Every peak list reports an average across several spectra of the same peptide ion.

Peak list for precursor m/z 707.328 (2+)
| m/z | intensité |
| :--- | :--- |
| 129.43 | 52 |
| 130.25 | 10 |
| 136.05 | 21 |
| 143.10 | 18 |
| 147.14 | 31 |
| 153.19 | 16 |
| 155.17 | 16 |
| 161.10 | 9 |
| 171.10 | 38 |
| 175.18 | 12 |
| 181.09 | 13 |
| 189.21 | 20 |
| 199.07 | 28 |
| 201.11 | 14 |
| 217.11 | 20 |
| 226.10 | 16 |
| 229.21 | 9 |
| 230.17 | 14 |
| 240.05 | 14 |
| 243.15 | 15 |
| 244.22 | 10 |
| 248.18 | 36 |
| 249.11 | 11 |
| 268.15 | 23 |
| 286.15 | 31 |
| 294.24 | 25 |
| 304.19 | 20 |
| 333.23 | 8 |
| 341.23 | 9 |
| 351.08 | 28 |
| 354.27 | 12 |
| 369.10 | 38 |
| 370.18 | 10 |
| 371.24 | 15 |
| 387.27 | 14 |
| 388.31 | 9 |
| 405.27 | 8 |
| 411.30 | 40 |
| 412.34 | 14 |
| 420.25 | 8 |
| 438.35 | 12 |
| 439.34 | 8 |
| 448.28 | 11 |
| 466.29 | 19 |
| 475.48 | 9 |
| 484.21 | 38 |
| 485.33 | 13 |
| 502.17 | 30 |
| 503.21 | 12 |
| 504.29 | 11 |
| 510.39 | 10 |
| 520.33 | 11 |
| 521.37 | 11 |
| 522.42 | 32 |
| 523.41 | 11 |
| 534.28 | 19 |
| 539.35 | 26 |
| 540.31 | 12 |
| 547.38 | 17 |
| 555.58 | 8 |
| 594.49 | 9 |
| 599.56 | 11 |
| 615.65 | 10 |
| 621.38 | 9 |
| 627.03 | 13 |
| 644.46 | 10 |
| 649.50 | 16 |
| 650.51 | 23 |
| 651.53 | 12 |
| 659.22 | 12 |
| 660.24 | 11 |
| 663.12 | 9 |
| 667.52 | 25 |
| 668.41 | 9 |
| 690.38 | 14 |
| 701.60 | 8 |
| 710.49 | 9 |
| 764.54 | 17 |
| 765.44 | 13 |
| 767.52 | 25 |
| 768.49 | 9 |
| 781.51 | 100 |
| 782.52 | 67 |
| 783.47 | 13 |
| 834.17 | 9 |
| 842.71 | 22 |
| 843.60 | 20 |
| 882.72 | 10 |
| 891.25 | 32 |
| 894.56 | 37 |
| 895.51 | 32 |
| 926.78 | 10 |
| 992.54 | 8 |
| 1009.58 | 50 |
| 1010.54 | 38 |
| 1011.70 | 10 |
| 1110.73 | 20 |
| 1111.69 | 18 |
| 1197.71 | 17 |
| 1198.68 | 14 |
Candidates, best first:
1. ESSTDINQQYTK (99%)
Elemental formula: C58H92N16O25
Cleavages seen: 10 of 11
Order not shown by the fragments: E1-S2
Ion assignments: 781.51 y6; 1009.58 y8; 411.30 y3; 1010.54 y8 M+1; 894.56 y7; 248.18 y2; 147.14 y1; 286.15 b3-H2O; 502.17 b5-H2O; 199.07 b2-H2O; 539.35 y4; 667.52 y5; 136.05 imm. Y; 189.21 a2; 1110.73 y9; 304.19 b3; 217.11 b2; 1197.71 y10; 412.34 y3 M+1; 1198.68 y10 M+1; 387.27 b4-H2O; 540.31 y4 M+1; 503.21 b5-H2O M+1; 599.56 y10++; 521.37 y4-H2O; 520.33 b5; 668.41 y5 M+1; 405.27 b4; 992.54 y8-NH3

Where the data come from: The biological source of the sample is Zea mays. Fragment ions were generated by HCD. Fragment masses are of low resolution, good to about 0.5 m/z.